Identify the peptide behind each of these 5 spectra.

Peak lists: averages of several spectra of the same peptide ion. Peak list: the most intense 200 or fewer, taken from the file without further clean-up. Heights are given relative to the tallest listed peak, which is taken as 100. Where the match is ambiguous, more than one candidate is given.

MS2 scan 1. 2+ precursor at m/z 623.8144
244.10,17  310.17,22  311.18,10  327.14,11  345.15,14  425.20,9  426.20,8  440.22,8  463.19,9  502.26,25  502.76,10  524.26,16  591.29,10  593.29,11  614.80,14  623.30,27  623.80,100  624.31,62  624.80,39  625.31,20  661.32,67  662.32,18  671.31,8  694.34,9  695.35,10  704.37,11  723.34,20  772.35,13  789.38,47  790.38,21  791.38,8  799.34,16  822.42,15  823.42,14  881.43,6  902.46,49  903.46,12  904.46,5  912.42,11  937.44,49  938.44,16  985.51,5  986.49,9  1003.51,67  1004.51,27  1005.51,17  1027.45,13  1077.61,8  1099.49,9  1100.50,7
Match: GWTIQHVDYK
Confidence in the match: 99%
Order not shown by the fragments: G1-W2, Y9-K10
Matched peaks: 244.10 [b2], 310.17 [y2], 311.18 [y2 iso1], 327.14 [b3-18], 345.15 [b3], 425.20 [y3], 440.22 [b4-18], 502.26 [y8^2+], 502.76 [y8^2+ iso1], 524.26 [y4], 614.80 [prec-18^2+], 623.80 [prec^2+], 624.31 [prec^2+ iso1], 624.80 [prec^2+ iso2], 625.31 [prec^2+ iso3], 661.32 [y5], 662.32 [y5 iso1], 695.35 [a6], 723.34 [b6], 772.35 [y6-17], 789.38 [y6], 790.38 [y6 iso1], 791.38 [y6 iso2], 822.42 [b7], 823.42 [b7 iso1], 902.46 [y7], 903.46 [y7 iso1], 904.46 [y7 iso2], 937.44 [b8], 938.44 [b8 iso1], 985.51 [y8-18], 986.49 [y8-17], 1003.51 [y8], 1004.51 [y8 iso1], 1005.51 [y8 iso2]

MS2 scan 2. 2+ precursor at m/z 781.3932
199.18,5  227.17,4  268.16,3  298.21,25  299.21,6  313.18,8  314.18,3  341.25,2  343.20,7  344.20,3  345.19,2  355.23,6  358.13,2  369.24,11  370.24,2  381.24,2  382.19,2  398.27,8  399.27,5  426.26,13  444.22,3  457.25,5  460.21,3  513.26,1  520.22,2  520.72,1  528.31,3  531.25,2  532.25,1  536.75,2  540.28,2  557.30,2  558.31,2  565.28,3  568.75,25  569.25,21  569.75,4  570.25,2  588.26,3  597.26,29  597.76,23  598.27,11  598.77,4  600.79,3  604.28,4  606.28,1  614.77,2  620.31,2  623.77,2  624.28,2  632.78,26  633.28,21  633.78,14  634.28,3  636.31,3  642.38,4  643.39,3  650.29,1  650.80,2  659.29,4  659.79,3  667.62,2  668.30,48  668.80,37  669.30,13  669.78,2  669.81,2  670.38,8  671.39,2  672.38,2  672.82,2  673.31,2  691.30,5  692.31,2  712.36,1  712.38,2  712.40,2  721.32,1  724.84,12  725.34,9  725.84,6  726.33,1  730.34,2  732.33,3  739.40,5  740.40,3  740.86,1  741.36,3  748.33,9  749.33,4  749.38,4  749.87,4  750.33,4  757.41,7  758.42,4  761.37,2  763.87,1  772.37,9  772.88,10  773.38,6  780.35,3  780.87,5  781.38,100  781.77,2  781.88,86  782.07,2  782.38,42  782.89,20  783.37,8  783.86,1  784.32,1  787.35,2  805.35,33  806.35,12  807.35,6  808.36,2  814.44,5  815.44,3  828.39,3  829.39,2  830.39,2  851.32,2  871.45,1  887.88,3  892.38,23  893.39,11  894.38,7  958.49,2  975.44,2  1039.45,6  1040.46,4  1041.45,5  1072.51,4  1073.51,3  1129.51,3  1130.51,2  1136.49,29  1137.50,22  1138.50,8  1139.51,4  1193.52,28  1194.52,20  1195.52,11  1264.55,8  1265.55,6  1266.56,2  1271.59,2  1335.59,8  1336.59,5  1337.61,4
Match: ILAAGPFSGGSM(+15.99)NPAR
Confidence in the match: 99%
Order not shown by the fragments: P14-R16
Matched peaks: 199.18 [a2], 227.17 [b2], 298.21 [b3], 299.21 [b3 iso1], 313.18 [internal LAAG], 314.18 [internal LAAG iso1], 341.25 [a4], 343.20 [y3], 369.24 [b4], 370.24 [b4 iso1], 398.27 [a5], 399.27 [a5 iso1], 426.26 [b5], 457.25 [y4], 520.22 [y10^2+], 520.72 [y10^2+ iso1], 536.75 [y11-64^2+], 540.28 [y5-64], 568.75 [y11^2+], 569.25 [y11^2+ iso1], 569.75 [y11^2+ iso2], 570.25 [y11^2+ iso3], 588.26 [y12-18^2+], 597.26 [y12^2+], 597.76 [y12^2+ iso1], 598.27 [y12^2+ iso2], 598.77 [y12^2+ iso3], 600.79 [y13-64^2+], 604.28 [y5], 623.77 [y13-18^2+], 624.28 [y13-17^2+], 632.78 [y13^2+], 633.28 [y13^2+ iso1], 633.78 [y13^2+ iso2], 634.28 [y13^2+ iso3], 642.38 [a7], 643.39 [a7 iso1], 659.29 [y14-18^2+], 659.79 [y14-18^2+ iso1], 668.30 [y14^2+], 668.80 [y14^2+ iso1], 669.30 [y14^2+ iso2], 669.81 [y14^2+ iso3], 670.38 [b7], 671.39 [b7 iso1], 691.30 [y6], 692.31 [y6 iso1], 724.84 [y15^2+], 725.34 [y15^2+ iso1], 725.84 [y15^2+ iso2], 726.33 [y15^2+ iso3], 739.40 [b8-18], 740.40 [b8-18 iso1], 741.36 [y8-64], 748.33 [y7], 749.33 [y7 iso1], 749.38 [prec-64^2+], 749.87 [prec-64^2+ iso1], 750.33 [y7 iso2], 757.41 [b8], 758.42 [b8 iso1], 772.37 [prec-18^2+], 772.88 [prec-17^2+], 773.38 [prec-17^2+ iso1], 781.38 [prec^2+], 781.88 [prec^2+ iso1], 782.38 [prec^2+ iso2], 782.89 [prec^2+ iso3], 787.35 [y8-18], 805.35 [y8], 806.35 [y8 iso1], 807.35 [y8 iso2], 808.36 [y8 iso3], 814.44 [b9], 815.44 [b9 iso1], 828.39 [y9-64], 829.39 [y9-64 iso1], 830.39 [y9-64 iso2], 871.45 [b10], 892.38 [y9], 893.39 [y9 iso1], 894.38 [y9 iso2], 958.49 [b11], 975.44 [y10-64], 1039.45 [y10], 1040.46 [y10 iso1], 1041.45 [y10 iso2], 1072.51 [y11-64], 1073.51 [y11-64 iso1], 1129.51 [y12-64], 1130.51 [y12-64 iso1], 1136.49 [y11], 1137.50 [y11 iso1], 1138.50 [y11 iso2], 1139.51 [y11 iso3], 1193.52 [y12], 1194.52 [y12 iso1], 1195.52 [y12 iso2], 1264.55 [y13], 1265.55 [y13 iso1], 1266.56 [y13 iso2], 1271.59 [y14-64], 1335.59 [y14], 1336.59 [y14 iso1], 1337.61 [y14 iso2]

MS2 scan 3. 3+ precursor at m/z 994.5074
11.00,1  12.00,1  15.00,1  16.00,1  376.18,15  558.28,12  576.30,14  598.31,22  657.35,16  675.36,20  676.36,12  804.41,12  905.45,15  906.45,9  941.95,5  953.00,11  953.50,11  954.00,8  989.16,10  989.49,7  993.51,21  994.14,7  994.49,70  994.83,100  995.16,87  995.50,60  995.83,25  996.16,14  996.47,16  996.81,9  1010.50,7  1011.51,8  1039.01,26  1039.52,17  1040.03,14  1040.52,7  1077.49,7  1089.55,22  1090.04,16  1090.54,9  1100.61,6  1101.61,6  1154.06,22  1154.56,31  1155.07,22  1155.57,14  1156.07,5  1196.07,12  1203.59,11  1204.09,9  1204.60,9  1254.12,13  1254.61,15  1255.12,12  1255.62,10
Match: LFDVTVETGDPC(+57.02)VLAYTPAPAHPVNAVK
Confidence in the match: 90%
Order not shown by the fragments: L1-D3, P11-T17, P18-K28
Matched peaks: 376.18 [b3], 558.28 [b5-18], 576.30 [b5], 657.35 [b6-18], 675.36 [b6], 676.36 [b6 iso1], 804.41 [b7], 905.45 [b8], 906.45 [b8 iso1], 953.00 [y18^2+], 953.50 [y18^2+ iso1], 954.00 [y18^2+ iso2], 994.49 [prec^3+], 994.83 [prec^3+ iso1], 995.16 [prec^3+ iso2], 995.50 [prec^3+ iso3], 1010.50 [y19^2+], 1039.01 [y20^2+], 1039.52 [y20^2+ iso1], 1040.03 [y20^2+ iso2], 1040.52 [y20^2+ iso3], 1077.49 [b10], 1089.55 [y21^2+], 1090.04 [y21^2+ iso1], 1090.54 [y21^2+ iso2], 1100.61 [y11], 1101.61 [y11 iso1], 1154.06 [y22^2+], 1154.56 [y22^2+ iso1], 1155.07 [y22^2+ iso2], 1155.57 [y22^2+ iso3], 1203.59 [y23^2+], 1204.09 [y23^2+ iso1], 1204.60 [y23^2+ iso2], 1254.12 [y24^2+], 1254.61 [y24^2+ iso1], 1255.12 [y24^2+ iso2], 1255.62 [y24^2+ iso3]

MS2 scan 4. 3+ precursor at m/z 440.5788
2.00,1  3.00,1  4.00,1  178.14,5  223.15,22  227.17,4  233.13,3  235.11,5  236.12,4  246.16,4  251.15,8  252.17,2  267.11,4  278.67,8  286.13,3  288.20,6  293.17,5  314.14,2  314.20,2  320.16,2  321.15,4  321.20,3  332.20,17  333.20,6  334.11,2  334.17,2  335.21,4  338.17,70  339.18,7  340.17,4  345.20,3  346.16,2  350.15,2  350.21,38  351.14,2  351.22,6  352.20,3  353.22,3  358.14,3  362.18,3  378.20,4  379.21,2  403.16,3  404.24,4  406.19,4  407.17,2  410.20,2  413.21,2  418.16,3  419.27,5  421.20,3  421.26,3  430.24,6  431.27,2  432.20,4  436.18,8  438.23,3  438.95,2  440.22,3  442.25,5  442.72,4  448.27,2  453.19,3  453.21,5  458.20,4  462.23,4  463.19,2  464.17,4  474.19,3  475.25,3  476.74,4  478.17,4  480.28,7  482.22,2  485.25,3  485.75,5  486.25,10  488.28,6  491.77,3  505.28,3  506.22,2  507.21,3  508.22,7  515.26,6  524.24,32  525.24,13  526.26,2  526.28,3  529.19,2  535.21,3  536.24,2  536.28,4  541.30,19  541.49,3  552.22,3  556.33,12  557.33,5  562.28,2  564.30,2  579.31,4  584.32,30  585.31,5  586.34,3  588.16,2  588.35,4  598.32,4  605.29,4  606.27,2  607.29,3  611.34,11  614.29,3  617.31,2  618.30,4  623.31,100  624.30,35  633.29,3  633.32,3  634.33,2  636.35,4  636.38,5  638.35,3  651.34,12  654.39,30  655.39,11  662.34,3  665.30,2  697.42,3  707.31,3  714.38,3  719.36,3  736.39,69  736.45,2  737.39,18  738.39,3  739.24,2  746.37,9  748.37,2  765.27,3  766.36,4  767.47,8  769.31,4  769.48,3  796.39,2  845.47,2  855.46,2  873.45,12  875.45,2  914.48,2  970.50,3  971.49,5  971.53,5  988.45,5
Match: HLVPHLVADYR
Confidence in the match: 99%
Order not shown by the fragments: H1-L2, Y10-R11
Matched peaks: 223.15 [a2], 233.13 [b2-18], 235.11 [internal PH], 251.15 [b2], 321.15 [y2-17], 332.20 [b3-18], 333.20 [b3-18 iso1], 338.17 [y2], 339.18 [y2 iso1], 350.21 [b3], 351.22 [b3 iso1], 436.18 [y3-17], 453.19 [y3], 476.74 [y8-18^2+], 485.75 [y8^2+], 491.77 [b9^2+], 506.22 [y4-18], 507.21 [y4-17], 524.24 [y4], 525.24 [y4 iso1], 526.28 [y9-18^2+], 556.33 [a5], 557.33 [a5 iso1], 564.30 [b10-18^2+], 584.32 [b5], 585.31 [b5 iso1], 605.29 [y5-18], 606.27 [y5-17], 623.31 [y5], 624.30 [y5 iso1], 633.32 [internal PHLVAD], 634.33 [internal PHLVAD iso1], 697.42 [b6], 719.36 [y6-17], 736.39 [y6], 737.39 [y6 iso1], 738.39 [y6 iso2], 873.45 [y7], 970.50 [y8]

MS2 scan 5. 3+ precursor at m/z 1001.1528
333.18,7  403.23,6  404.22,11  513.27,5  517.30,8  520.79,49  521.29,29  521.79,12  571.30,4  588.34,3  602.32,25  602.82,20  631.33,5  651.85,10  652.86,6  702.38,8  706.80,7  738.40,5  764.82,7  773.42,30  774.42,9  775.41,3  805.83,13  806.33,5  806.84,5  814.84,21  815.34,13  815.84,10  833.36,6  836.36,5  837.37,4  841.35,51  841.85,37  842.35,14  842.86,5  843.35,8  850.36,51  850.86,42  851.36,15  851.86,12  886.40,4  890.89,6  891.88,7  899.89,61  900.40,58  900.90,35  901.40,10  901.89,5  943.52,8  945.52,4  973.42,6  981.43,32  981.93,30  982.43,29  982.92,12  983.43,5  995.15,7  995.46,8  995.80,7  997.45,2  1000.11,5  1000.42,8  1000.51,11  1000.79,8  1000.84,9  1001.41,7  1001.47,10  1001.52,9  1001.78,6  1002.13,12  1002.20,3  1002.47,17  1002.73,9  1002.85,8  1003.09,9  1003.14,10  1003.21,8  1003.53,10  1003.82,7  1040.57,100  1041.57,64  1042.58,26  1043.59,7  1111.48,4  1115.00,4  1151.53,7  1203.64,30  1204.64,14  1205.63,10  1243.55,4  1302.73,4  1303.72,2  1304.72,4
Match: HLVYGPSDQNDWDTAVYPGIANAIASAR
Confidence in the match: 99%
Order not shown by the fragments: H1-Y4, G5-Q9, D11-W12, D13-T14, G19-I20, S26-R28
Matched peaks: 333.18 [y3], 404.22 [y4], 513.27 [b4], 517.30 [y5], 520.79 [y11^2+], 521.29 [y11^2+ iso1], 521.79 [y11^2+ iso2], 571.30 [y6-17], 588.34 [y6], 602.32 [y12^2+], 602.82 [y12^2+ iso1], 651.85 [y13^2+], 702.38 [y7], 706.80 [b12^2+], 773.42 [y8], 774.42 [y8 iso1], 775.41 [y8 iso2], 805.83 [b14-18^2+], 806.33 [b14-18^2+ iso1], 806.84 [b14-18^2+ iso2], 814.84 [b14^2+], 815.34 [b14^2+ iso1], 815.84 [b14^2+ iso2], 841.35 [b15-18^2+], 841.85 [b15-18^2+ iso1], 842.35 [b15-18^2+ iso2], 842.86 [b15-18^2+ iso3], 850.36 [b15^2+], 850.86 [b15^2+ iso1], 851.36 [b15^2+ iso2], 851.86 [b15^2+ iso3], 890.89 [b16-18^2+], 899.89 [b16^2+], 900.40 [b16^2+ iso1], 900.90 [b16^2+ iso2], 901.40 [b16^2+ iso3], 943.52 [y10], 981.43 [b17^2+], 981.93 [b17^2+ iso1], 982.43 [b17^2+ iso2], 982.92 [b17^2+ iso3], 995.15 [prec-18^3+], 995.46 [prec-17^3+], 995.80 [prec-17^3+ iso1], 997.45 [b9], 1040.57 [y11], 1041.57 [y11 iso1], 1042.58 [y11 iso2], 1043.59 [y11 iso3], 1111.48 [b10], 1115.00 [b20^2+], 1203.64 [y12], 1204.64 [y12 iso1], 1205.63 [y12 iso2], 1302.73 [y13], 1303.72 [y13 iso1]

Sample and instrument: Species of origin: Zea mays. Tandem mass spectra were obtained by CID.